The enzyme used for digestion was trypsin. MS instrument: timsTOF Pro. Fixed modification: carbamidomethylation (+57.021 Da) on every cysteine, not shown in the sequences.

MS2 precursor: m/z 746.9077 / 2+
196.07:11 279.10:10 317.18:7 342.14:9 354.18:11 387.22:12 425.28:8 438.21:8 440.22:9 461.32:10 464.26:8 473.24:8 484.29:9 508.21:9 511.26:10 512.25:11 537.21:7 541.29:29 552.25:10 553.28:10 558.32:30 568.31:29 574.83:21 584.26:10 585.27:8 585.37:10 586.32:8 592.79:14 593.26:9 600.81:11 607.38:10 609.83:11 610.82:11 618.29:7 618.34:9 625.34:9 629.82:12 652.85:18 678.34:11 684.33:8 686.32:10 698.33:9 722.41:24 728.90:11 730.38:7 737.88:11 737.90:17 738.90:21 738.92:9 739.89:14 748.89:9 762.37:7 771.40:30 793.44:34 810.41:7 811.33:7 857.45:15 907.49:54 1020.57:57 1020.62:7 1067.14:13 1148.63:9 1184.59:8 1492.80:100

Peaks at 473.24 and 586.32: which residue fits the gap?
Between the peaks lies a gap of 113.08, matching leucine or isoleucine (L/I), for which the residue mass is 113.08.

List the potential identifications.
LGSSQLNADFSLIK 0.99

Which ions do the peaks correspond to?
607.38 y5
722.41 y6
793.44 y7
907.49 y8
1020.57 y9
1148.63 y10
574.83 y10++
618.34 y11++
473.24 b5
586.32 b6
771.40 b8
609.83 y11-NH3++
652.85 y12-H2O++
568.31 b6-H2O
558.32 a6
737.90 precursor-H2O++
1492.80 precursor

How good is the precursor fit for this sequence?
The mass error is +5.0 ppm, as the calculated m/z is 746.9039.